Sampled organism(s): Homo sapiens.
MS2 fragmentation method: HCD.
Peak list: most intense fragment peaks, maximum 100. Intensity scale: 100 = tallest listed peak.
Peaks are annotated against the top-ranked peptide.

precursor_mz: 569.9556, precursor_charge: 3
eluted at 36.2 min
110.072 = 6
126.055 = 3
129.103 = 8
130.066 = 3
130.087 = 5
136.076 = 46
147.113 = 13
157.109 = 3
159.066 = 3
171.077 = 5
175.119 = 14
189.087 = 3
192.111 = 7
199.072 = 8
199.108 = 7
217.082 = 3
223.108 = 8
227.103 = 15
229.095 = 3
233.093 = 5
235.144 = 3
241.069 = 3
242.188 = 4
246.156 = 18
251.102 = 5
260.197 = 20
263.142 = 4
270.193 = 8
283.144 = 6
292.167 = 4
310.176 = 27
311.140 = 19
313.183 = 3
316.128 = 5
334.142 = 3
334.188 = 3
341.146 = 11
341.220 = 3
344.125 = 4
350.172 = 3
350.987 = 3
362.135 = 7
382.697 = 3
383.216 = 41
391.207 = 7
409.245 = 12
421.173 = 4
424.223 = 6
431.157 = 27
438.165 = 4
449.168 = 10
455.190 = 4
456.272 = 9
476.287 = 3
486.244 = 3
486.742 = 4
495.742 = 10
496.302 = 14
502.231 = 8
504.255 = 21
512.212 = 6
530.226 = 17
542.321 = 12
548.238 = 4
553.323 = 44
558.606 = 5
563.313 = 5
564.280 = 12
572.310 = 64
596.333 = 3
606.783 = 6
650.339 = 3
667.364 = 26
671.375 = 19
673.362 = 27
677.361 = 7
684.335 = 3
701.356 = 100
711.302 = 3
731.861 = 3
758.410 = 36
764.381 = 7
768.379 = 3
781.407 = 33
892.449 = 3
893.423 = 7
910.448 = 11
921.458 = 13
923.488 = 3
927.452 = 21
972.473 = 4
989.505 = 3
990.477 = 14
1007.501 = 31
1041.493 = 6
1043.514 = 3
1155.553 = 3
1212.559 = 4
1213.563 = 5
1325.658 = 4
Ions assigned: 110.072 imm H, 157.109 y1-H2O+, 175.119 y1+, 192.111 y3++, 199.108 internal-PE-CO, 227.103 internal-PE, 229.095 internal-NN, 246.156 y2+, 270.193 b2+, 334.188 y6++, 341.146 internal-PEN, 382.697 y7-NH3++, 383.216 y3+, 391.207 y7++, 455.190 internal-PENN, 456.272 b3+, 495.742 y9-NH3++, 496.302 y4+, 504.255 y9++, 512.212 internal-PENNG, 553.323 y5+, 564.280 precursor-NH3+++, 606.783 b10++, 650.339 y6-NH3+, 667.364 y6+, 673.362 a5+, 684.335 b5-NH3+, 701.356 b5+, 731.861 b12++, 764.381 y7-NH3+, 781.407 y7+, 893.423 y8-NH3+, 910.448 y8+, 927.452 b7+, 990.477 y9-NH3+, 1007.501 y9+, 1041.493 b8+, 1212.559 b10+, 1213.563 b10+ 13C
First choice: RLWNMPENNGLHAR, firm, 99%
PTMs: none | Theoretical neutral mass: 1706.8423 Da | Error: +1.5 ppm | Bonds covered: 11 of 13 | Protein match: Lariat debranching enzyme (DBR1, Q9UK59) | Observed mass: 1706.845 Da | Order not shown by the fragments: R1-L2, N4-M5